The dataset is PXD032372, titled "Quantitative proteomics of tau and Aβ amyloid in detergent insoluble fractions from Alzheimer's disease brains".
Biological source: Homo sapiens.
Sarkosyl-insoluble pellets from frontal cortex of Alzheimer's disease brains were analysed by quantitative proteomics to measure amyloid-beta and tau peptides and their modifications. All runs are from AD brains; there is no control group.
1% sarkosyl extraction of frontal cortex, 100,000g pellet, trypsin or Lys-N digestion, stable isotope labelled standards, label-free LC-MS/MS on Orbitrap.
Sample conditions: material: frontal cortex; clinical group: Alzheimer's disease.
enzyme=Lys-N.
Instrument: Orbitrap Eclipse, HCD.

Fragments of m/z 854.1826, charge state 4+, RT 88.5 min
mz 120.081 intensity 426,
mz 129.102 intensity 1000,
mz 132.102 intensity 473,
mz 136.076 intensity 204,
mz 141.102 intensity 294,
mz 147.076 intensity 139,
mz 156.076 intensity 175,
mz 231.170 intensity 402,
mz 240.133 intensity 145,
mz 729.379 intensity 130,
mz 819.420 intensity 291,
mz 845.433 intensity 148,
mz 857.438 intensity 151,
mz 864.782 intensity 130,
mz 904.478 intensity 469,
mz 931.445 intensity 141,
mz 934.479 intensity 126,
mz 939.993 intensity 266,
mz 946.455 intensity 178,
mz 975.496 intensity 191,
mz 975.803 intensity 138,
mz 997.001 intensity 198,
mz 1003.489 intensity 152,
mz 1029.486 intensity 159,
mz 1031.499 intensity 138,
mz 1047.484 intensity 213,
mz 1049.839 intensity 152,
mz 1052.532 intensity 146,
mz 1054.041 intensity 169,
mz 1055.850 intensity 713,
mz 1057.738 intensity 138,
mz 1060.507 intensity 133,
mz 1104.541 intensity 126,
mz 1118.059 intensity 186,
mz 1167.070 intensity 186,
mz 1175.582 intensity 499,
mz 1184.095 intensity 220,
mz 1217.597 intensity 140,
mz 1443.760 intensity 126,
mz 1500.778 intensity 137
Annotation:
120.081,b2-H2O^2
132.102,y1
231.170,y2
240.133,b2-NH3
729.379,b7
819.420,b15^2
904.478,b17^2
939.993,b18^2
946.455,b9
975.496,b27^3
997.001,b19^2
1029.486,b10-H2O
1047.484,b10
1054.041,b20^2
1118.059,b21^2
1167.070,b22-NH3^2
1175.582,b22^2
1184.095,y22^2
1217.597,b12
1443.760,b14
Proposed peptides:
1. KQTIGNSC[Carbamidomethyl]GTIGLIH[Carbamidomethyl]AVANNQDKLGFEDGSVL, doubtful
Neutral mass: 3412.701 Da